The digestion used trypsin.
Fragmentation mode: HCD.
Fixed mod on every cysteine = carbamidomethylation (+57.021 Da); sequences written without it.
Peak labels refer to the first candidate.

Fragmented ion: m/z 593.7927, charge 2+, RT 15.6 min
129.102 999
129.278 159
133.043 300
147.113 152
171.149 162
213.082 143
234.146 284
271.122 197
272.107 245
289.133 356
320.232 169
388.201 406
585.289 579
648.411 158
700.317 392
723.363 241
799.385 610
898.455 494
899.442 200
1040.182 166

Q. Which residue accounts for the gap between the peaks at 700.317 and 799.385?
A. Difference 99.068, in line with valine (V) (residue mass 99.068).

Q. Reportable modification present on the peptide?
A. The answer is no.

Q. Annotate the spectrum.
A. 129.102 y1-H2O, 133.043 a1, 147.113 y1, 234.146 y2, 271.122 b2-H2O, 272.107 b2-NH3, 289.133 b2, 388.201 b3, 585.289 y5, 700.317 y6, 799.385 y7, 898.455 y8

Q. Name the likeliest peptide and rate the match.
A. CKVVDYSTSK - 99%

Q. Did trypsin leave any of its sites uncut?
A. 1 skipped, after K2.